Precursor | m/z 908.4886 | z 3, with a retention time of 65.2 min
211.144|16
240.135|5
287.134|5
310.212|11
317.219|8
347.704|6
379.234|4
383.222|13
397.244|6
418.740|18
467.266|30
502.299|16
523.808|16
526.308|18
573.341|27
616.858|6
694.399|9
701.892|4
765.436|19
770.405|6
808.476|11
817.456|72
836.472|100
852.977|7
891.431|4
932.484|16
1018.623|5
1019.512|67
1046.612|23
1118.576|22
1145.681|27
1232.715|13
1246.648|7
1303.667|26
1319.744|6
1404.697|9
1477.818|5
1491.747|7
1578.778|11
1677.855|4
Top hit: RVAAGAPAAAPIVSSTGQVSDPFAGQGIK 99%
Formula: C119H195N35O38
Monoisotopic mass: 2722.4402 Da
Intensity explained: 97%
Bond coverage: 18 of 28
Source protein: Peptidase M23B (Pden_2729, A1B5L9)
Fragment assignments:
211.144|16 <int PI>
240.135|5 <int APA>
287.134|5 <int TGQ>
310.212|11 <int PIV>
317.219|8 <y3>
347.704|6 <b8++>
379.234|4 <none>
383.222|13 <b9++>
397.244|6 <int PIVS>
418.740|18 <b10++>
467.266|30 <b11++>
502.299|16 <y5>
523.808|16 <b12++>
526.308|18 <b6>
573.341|27 <y6>
616.858|6 <b14++>
694.399|9 <b8>
701.892|4 <b16-H2O++>
765.436|19 <b9>
770.405|6 <none>
808.476|11 <a10>
817.456|72 <y8>
836.472|100 <b10>
852.977|7 <b19++>
891.431|4 <none>
932.484|16 <y9>
1018.623|5 <none>
1019.512|67 <y10>
1046.612|23 <b12>
1118.576|22 <y11>
1145.681|27 <b13>
1232.715|13 <b14>
1246.648|7 <y12>
1303.667|26 <y13>
1319.744|6 <b15>
1404.697|9 <y14>
1477.818|5 <b17>
1491.747|7 <y15>
1578.778|11 <y16>
1677.855|4 <y17>

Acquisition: The sample comes from Paracoccus denitrificans SD1. Experimental condition: material: cells. For digestion, trypsin was used. The spectra come from Orbitrap Exploris 480, and fragmentation was by HCD.